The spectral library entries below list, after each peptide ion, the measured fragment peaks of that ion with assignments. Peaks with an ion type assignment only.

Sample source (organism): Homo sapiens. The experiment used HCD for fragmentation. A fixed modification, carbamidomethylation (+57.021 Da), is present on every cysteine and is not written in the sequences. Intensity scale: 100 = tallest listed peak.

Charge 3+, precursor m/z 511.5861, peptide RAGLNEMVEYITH
{110.071, 16%} [immonium H]; {136.075, 13%} [immonium Y]; {156.076, 49%} [y1]; {201.122, 7%} [internal VE-CO]; {203.120, 9%} [internal MV-CO]; {229.117, 10%} [internal VE]; {231.116, 2%} [internal MV]; {239.112, 23%} [y2-H2O]
{257.123, 40%} [y2]; {285.164, 3%} [b3]; {293.111, 3%} [internal EY]; {312.657, 3%} [b6-NH3++]; {321.172, 3%} [b6++]; {370.205, 12%} [y3]; {370.253, 6%} [a4]; {392.180, 2%} [internal VEY]
{398.249, 12%} [b4]; {495.264, 3%} [b5-NH3]; {533.268, 17%} [y4]; {613.336, 26%} [a6]; {624.312, 3%} [b6-NH3]; {641.332, 100%} [b6]; {644.302, 8%} [y5-H2O]; {662.311, 17%} [y5]
{744.376, 8%} [a7]; {755.344, 5%} [b7-NH3]; {761.379, 14%} [y6]; {772.370, 30%} [b7]
Probability: 99%

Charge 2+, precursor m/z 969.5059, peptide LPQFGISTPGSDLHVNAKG
{101.072, 46%} [immonium Q]; {110.072, 16%} [immonium H]; {120.081, 17%} [immonium F]; {183.150, 23%} [a2]; {198.124, 10%} [internal PQ-CO]; {211.144, 20%} [b2]; {226.119, 60%} [internal PQ]; {321.193, 12%} [b3-H2O]
{339.202, 26%} [b3]; {373.187, 25%} [internal PQF]; {430.209, 21%} [internal PQFG]; {458.278, 13%} [a4]; {486.272, 19%} [b4]; {515.299, 14%} [a5]; {543.294, 43%} [b5]; {625.341, 18%} [y6]
{628.384, 30%} [a6]; {656.380, 28%} [b6]; {738.431, 18%} [y7]; {743.400, 10%} [b7]; {826.439, 13%} [b8-H2O]; {855.438, 9%} [y17-H2O++]; {864.444, 12%} [y17++]; {912.964, 40%} [y18++]
{960.495, 16%} [precursor-H2O++]; {1094.558, 100%} [y11]; {1195.610, 29%} [y12]; {1200.584, 11%} [b12]; {1282.637, 61%} [y13]; {1395.723, 14%} [y14]; {1452.741, 40%} [y15]; {1599.818, 20%} [y16]
Probability: 99%

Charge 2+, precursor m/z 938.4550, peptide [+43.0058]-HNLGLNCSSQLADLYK
{129.102, 23%} [y1-H2O]; {130.086, 14%} [y1-NH3]; {136.076, 27%} [immonium Y]; {147.113, 33%} [y1]; {153.077, 46%} [a1]; {181.072, 100%} [b1]; {200.140, 8%} [internal NL-CO]; {216.098, 8%} [internal SQ]
{228.135, 9%} [internal NL]; {278.089, 48%} [b2-NH3]; {285.157, 9%} [internal NLG]; {295.115, 74%} [b2]; {300.156, 18%} [internal LAD]; {310.176, 52%} [y2]; {380.205, 8%} [a3]; {391.173, 28%} [b3-NH3]
{408.198, 17%} [b3]; {423.261, 25%} [y3]; {448.194, 58%} [b4-NH3]; {465.221, 25%} [b4]; {538.288, 27%} [y4]; {609.325, 35%} [y5]; {675.319, 11%} [b6-NH3]; {722.409, 22%} [y6]
{850.472, 10%} [y7]; {1024.530, 15%} [y9]; {1184.558, 19%} [y10]; {1298.603, 28%} [y11]; {1468.711, 41%} [y13]; {1581.795, 11%} [y14]
Probability: 99%

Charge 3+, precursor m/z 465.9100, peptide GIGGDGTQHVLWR
{110.072, 6%} [immonium H]; {115.050, 3%} [internal GG]; {143.118, 100%} [a2]; {158.092, 3%} [y1-NH3]; {159.092, 2%} [immonium W]; {171.113, 13%} [b2]; {175.119, 18%} [y1]; {209.140, 2%} [internal HV-CO]
{228.134, 2%} [b3]; {230.077, 5%} [internal GGD]; {237.135, 2%} [internal HV]; {287.099, 2%} [internal GGDG]; {344.171, 4%} [y2-NH3]; {355.708, 7%} [y5++]; {361.198, 18%} [y2]; {411.228, 5%} [y6-NH3++]
{419.738, 2%} [y6++]; {459.907, 2%} [precursor-H2O+++]; {461.253, 2%} [y7-H2O++]; {470.262, 3%} [y7++]; {474.283, 37%} [y3]; {489.767, 5%} [y8-H2O++]; {498.773, 19%} [y8++]; {547.776, 3%} [y9-NH3++]
{556.284, 5%} [y9++]; {573.351, 28%} [y4]; {584.797, 6%} [y10++]; {604.302, 10%} [y11-H2O++]; {604.801, 12%} [y11-H2O++ iso1]; {613.307, 56%} [y11++]; {668.300, 1%} [b8-H2O]; {693.384, 1%} [y5-NH3]
{710.409, 41%} [y5]; {821.444, 5%} [y6-NH3]; {838.467, 15%} [y6]; {939.517, 4%} [y7]; {996.537, 3%} [y8]
Probability: 99%

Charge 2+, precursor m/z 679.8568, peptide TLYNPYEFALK
{120.081, 5%} [immonium F]; {129.103, 20%} [y1-H2O]; {130.087, 3%} [y1-NH3]; {136.076, 49%} [immonium Y]; {147.113, 6%} [y1]; {187.144, 100%} [a2]; {197.129, 1%} [b2-H2O]; {215.139, 44%} [b2]
{233.128, 3%} [internal PY-CO]; {249.161, 3%} [internal LY-CO]; {250.119, 5%} [internal YN-CO]; {260.197, 4%} [y2]; {261.124, 3%} [internal PY]; {277.156, 1%} [internal LY]; {278.114, 17%} [internal YN]; {331.235, 4%} [y3]
{348.157, 1%} [internal EFA]; {360.192, 3%} [b3-H2O]; {375.166, 1%} [internal YNP]; {378.202, 7%} [b3]; {390.166, 7%} [internal PYE]; {434.235, 16%} [y7++]; {474.232, 3%} [b4-H2O]; {478.304, 9%} [y4]
{492.247, 3%} [b4]; {504.208, 1%} [internal NPYE]; {537.237, 4%} [internal PYEF]; {607.346, 7%} [y5]; {608.270, 9%} [internal PYEFA]; {671.341, 1%} [precursor-NH3++]; {721.359, 6%} [internal PYEFAL]; {770.409, 7%} [y6]
{849.446, 2%} [y7-H2O]; {867.462, 61%} [y7]; {964.477, 2%} [y8-NH3]; {981.505, 21%} [y8]; {1144.570, 29%} [y9]
Probability: 99%